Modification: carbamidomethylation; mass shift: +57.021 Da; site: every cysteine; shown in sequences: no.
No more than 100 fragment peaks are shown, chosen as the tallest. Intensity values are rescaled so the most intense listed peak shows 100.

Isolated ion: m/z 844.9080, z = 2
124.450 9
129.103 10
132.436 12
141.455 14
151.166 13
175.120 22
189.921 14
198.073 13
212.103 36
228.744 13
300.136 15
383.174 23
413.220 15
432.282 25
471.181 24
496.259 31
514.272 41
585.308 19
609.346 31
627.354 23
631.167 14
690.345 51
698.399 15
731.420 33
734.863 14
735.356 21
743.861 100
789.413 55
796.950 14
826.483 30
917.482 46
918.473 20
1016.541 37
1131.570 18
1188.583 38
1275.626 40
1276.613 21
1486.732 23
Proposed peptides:
  TTPNSGDVQVTEDAVR: 0.99
Molecular formula: C68H113N21O29
Mass error: +0.1 ppm
Bonds covered: 9 of 15
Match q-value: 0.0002
Measured neutral mass: 1687.801 Da
Annotation: 175.120 [y1], 212.103 [PN internal], 690.345 [y6], 734.863 [y14-H2O^2+], 735.356 [y14-NH3^2+], 743.861 [y14^2+], 789.413 [y7], 917.482 [y8], 1016.541 [y9], 1131.570 [y10], 1188.583 [y11], 1275.626 [y12], 1486.732 [y14]

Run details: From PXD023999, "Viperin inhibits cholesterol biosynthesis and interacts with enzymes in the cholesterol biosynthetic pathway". Sample origin: Homo sapiens. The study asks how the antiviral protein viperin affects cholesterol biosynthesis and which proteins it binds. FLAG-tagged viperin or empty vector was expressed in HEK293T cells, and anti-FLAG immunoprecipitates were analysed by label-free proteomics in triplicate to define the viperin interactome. Sample conditions: strain: HEK293T; material: cells; genotype: 3x-FLAG empty vector; treatment: anti-FLAG pull-down; extract: anti-FLAG immunoprecipitation. The peptides result from digestion with trypsin. The instrument was Orbitrap Fusion, and the fragmentation method was HCD.